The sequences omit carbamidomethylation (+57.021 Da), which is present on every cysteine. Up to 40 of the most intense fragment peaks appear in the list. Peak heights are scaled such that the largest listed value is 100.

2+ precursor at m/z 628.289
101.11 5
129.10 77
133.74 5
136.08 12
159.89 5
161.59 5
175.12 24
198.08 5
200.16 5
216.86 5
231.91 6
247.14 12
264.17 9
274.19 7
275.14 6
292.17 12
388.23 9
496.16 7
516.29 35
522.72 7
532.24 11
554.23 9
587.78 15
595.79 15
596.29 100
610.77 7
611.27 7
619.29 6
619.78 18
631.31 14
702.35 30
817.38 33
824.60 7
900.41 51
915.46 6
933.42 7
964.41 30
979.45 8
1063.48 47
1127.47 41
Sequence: KYM(+15.99)DADQNVR, very strong, 99%
Formula: C51H82N16O19S
Calculated monoisotopic mass: 1254.5663 Da
Residues the ladder does not order: none
Ion assignments: 175.12 y1; 274.19 y2; 388.23 y3; 516.29 y4; 631.31 y5; 702.35 y6; 817.38 y7; 964.41 y8; 1127.47 y9; 292.17 b2; 554.23 b4; 900.41 y8-CH4SO; 1063.48 y9-CH4SO; 275.14 b2-NH3; 101.11 a1; 264.17 a2; 596.29 p-CH4SO 2+; 619.29 p-H2O 2+; 619.78 p-NH3 2+; 136.08 imm. Y

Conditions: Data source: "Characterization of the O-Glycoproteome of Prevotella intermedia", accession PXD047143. Source organism: Prevotella intermedia ATCC 25611 = DSM 20706. Recorded for this sample: strain: ATCC 25611. Proteolysis was carried out with trypsin. The instrument used was Orbitrap Fusion Lumos.